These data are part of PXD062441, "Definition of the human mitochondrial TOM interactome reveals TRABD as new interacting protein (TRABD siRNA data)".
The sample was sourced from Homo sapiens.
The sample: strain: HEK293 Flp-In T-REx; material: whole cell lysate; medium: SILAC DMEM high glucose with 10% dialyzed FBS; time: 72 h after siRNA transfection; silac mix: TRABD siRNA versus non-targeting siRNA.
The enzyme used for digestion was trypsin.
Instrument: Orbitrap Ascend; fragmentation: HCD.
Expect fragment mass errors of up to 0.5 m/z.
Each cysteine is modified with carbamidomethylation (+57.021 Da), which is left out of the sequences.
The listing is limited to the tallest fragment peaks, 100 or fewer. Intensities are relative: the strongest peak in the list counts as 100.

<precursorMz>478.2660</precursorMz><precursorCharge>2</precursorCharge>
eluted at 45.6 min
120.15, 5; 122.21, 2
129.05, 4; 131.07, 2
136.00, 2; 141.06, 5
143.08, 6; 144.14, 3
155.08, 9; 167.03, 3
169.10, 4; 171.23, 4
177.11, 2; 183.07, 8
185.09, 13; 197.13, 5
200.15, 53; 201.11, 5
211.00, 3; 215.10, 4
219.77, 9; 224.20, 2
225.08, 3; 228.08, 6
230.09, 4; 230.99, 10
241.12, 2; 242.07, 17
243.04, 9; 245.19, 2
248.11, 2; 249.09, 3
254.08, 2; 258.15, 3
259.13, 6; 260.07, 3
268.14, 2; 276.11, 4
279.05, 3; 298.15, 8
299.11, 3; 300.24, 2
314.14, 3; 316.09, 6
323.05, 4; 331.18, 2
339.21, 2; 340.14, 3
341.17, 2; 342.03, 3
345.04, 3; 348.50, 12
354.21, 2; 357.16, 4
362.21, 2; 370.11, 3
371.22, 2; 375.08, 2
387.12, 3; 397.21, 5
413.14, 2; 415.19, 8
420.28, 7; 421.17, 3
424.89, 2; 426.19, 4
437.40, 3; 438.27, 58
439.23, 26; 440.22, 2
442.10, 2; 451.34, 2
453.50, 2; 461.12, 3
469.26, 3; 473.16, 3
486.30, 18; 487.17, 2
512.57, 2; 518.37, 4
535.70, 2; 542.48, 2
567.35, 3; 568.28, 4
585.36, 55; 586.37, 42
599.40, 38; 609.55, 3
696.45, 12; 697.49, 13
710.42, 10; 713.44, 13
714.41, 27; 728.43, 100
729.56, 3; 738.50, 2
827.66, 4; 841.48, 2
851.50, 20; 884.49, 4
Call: NIELAVMR[Label:13C(6)15N(4)]
ID confidence: 99%
PTMs: a heavy SILAC label on R8 | Monoisotopic mass: 954.5196 Da | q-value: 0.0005 | Source protein: Proteasome subunit alpha type-7 (PSMA7, O14818) | Location: 205-212 | Residues whose order the peaks leave open: none
Marked peaks:
m/z 185.09: y1+
m/z 316.09: y2+
m/z 415.19: y3+
m/z 486.30: y4+
m/z 599.40: y5+
m/z 728.43: y6+
m/z 841.48: y7+
m/z 228.08: b2+
m/z 357.16: b3+
m/z 298.15: y2-H2O+
m/z 397.21: y3-H2O+
m/z 710.42: y6-H2O+
m/z 339.21: b3-H2O+
m/z 340.14: b3-NH3+
m/z 200.15: a2+
m/z 487.17: y4+ isotope
m/z 729.56: y6+ isotope